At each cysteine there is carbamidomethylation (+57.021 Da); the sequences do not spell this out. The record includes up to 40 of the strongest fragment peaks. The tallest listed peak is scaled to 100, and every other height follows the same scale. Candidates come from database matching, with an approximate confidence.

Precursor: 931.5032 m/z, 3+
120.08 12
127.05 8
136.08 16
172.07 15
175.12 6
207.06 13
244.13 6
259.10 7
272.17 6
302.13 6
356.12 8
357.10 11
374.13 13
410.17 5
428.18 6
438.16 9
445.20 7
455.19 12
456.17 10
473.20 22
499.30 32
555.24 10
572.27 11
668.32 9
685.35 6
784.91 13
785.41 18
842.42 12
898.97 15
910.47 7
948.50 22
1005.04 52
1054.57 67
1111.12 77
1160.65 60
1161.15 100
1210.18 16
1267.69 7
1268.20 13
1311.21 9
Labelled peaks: y20^2+i 1161.15; y19^2 1111.12; y18^2 1054.57; y20^2 1160.65; y17^2 1005.04; y4 499.30; y16^2 948.50; b5 473.20; y13^2+i 785.41; y21^2 1210.18; b2 172.07; y15^2 898.97; y13^2 784.91; y22^2+i 1268.20; b4 374.13; b5-18 455.19; y14^2 842.42; b4-17 357.10; b6 572.27; b6-17 555.24; b5-17 456.17; y23^2 1311.21; b7-17 668.32; b4-18 356.12; b3 259.10; a5 445.20; y22^2 1267.69; y1 175.12; b7 685.35; internal-SDV 302.13; y2 272.17
Candidate: GNSDVVIVIVLDVTNRENQLDQVPR (0.99)
Elemental formula: C119H202N36O41
Theoretical neutral mass: 2791.4828 Da
Precursor mass error: +1.8 ppm
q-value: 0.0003
Measured neutral mass: 2791.488 Da
Order not shown by the fragments: G1-N2, V13-D21, Q22-V23

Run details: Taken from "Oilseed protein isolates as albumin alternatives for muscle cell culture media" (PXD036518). Sample details: organism: Brassica napus; material: rapeseed protein isolate; extract: alkaline extraction, acid precipitation, soluble at pH 7.2, ultrafiltration 3 kDa. The peptides result from digestion with trypsin. For these measurements the instrument was Orbitrap Exploris 480 and fragmentation was done by HCD.